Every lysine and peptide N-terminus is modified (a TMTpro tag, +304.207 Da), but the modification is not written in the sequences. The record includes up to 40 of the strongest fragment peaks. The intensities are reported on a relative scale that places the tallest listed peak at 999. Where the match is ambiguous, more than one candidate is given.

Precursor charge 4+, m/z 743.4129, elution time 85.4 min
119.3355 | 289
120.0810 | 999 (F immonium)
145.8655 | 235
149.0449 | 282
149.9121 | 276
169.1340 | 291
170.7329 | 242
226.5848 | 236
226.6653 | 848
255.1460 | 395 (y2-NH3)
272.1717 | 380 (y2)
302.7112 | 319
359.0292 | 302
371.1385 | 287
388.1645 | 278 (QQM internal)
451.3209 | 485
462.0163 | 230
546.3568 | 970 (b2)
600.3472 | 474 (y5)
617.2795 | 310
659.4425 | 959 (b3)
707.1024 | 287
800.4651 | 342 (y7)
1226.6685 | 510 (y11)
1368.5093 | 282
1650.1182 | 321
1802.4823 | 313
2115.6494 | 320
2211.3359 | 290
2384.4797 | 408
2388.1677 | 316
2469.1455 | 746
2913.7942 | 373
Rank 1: LQLPVFLQQMQNPESLSILTNPR (90%)
Calculated monoisotopic mass: 2969.6333 Da
Mass error: -3.6 ppm
Explained intensity: 39%
Measured neutral mass: 2969.622 Da

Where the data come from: Material from Homo sapiens was analysed. Sample details: strain: LNCaP; material: nuclear lysate. Protein cleavage by trypsin. The fragmentation method was HCD, and the measurements were made on Orbitrap Exploris 480.